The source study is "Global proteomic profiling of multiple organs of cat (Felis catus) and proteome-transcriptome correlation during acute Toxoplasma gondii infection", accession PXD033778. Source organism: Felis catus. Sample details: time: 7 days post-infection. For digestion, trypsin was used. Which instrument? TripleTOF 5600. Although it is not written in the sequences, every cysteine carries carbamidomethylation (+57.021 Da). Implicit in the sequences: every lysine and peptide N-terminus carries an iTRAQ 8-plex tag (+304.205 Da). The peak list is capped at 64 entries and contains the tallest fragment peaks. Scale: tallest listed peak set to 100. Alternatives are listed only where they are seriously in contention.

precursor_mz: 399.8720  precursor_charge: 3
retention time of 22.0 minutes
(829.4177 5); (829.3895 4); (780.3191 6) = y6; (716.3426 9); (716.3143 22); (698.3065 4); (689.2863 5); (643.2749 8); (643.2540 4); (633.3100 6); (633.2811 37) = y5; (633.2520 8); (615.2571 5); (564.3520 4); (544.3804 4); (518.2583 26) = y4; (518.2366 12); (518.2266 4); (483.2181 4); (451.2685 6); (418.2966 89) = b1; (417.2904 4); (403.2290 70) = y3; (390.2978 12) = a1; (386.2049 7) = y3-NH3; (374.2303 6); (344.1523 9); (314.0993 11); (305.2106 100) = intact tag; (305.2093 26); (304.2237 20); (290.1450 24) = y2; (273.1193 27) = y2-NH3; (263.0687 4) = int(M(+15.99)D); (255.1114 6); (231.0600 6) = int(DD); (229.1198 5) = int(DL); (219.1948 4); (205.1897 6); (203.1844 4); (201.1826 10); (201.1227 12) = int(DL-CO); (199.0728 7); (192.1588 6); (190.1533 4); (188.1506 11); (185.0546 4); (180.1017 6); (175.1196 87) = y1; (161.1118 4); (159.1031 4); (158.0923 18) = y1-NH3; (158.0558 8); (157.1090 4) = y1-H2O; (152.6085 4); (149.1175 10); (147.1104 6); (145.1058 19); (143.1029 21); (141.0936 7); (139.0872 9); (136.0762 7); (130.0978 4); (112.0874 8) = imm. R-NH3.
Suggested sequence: IM(+15.99)DDLDR
Confidence in the match: more likely than not, 70%
Not ruled out: LM(+15.99)DDLDR (less likely, 30%)
The sequence fits with Ile and with Leu.
Neutral mass: 1196.594 Da